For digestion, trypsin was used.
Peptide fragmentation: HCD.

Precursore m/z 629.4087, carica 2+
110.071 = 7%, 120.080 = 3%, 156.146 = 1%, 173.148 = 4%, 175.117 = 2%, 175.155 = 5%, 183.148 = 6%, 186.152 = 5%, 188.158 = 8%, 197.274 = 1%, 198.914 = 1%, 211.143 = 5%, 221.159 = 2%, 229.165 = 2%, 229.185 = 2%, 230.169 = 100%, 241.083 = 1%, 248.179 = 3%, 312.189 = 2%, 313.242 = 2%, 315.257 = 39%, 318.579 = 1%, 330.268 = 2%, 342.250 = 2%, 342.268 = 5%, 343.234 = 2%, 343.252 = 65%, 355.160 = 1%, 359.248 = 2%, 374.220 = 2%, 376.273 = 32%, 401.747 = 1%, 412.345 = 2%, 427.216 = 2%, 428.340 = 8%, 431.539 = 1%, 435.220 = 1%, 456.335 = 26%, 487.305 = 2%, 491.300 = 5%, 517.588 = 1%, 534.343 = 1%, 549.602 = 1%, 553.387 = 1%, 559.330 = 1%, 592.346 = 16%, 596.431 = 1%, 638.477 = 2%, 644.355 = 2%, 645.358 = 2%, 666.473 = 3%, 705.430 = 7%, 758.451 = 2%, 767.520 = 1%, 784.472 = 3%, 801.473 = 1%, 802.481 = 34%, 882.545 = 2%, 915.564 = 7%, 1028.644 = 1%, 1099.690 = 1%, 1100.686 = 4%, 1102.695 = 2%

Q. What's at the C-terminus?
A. K, lysine.

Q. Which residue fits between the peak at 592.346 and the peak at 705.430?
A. The difference is 113.084, which corresponds to leucine or isoleucine (L/I), residue mass 113.084.

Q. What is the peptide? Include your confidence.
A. [+229.1629]-LLPLTDK[+229.1629]
Confidence in the match: 0.99

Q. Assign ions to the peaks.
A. 230.169 (whole tag); 343.252 (b(1)); 315.257 (a(1)); 802.481 (y(5)); 376.273 (y(1)); 456.335 (b(2)); 592.346 (y(3)); 428.340 (a(2)); 915.564 (y(6)); 705.430 (y(4)); 183.148 (int. LP-CO); 491.300 (y(2)); 211.143 (int. LP); 784.472 (y(5)-H2O); 666.473 (b(4)); 312.189 (int. PLT); 427.216 (int. PLTD); 638.477 (a(4)); 882.545 (b(6)); 359.248 (y(1)-NH3); 553.387 (b(3)); 767.520 (b(5)); 401.747 (y(5) 2+)